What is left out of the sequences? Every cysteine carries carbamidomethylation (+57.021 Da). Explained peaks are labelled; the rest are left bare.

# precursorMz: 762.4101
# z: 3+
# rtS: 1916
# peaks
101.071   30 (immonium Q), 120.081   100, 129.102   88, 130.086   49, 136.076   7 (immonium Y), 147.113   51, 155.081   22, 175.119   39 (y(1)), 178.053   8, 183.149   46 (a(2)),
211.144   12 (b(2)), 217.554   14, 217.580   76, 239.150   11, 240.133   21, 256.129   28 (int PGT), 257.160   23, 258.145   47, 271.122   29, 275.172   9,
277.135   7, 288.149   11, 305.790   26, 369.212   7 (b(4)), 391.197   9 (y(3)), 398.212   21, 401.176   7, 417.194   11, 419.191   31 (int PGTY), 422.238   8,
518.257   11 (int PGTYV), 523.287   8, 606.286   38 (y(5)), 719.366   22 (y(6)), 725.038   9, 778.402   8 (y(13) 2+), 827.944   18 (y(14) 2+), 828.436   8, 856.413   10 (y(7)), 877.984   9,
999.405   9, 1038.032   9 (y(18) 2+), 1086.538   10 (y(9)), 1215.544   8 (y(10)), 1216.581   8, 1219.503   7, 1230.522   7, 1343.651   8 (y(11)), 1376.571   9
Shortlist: {"LPGTYVVVLKEETHLSQSER": "99%"}
Chemical formula: C101H165N27O33 | Calculated monoisotopic mass: 2284.2063 Da | Precursor error: +0.9 ppm | Cleavages seen: 12 of 19 | Protein match: Proprotein convertase subtilisin/kexin type 9 (PCSK9, Q8NBP7) | Residues: 74-93 | Taxon: Homo sapiens | Precursor neutral mass: 2284.208 Da | Stretches of unproven order: L1-P2, G3-T4, Y5-V6, V8-L9, E12-T13, S16-Q17, S18-E19

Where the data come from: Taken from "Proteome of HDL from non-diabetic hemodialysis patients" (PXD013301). The sample material stems from Homo sapiens. The study characterises the protein composition of HDL particles isolated from plasma of non-diabetic hemodialysis patients and compares it with HDL from healthy potential kidney donors. Label-free quantification identifies HDL proteins that are more or less abundant in hemodialysis patients. Conditions of this sample: material: HDL from plasma; clinical group: hemodialysis, non-diabetic. The proteins had been digested by trypsin. Source instrument: Q Exactive.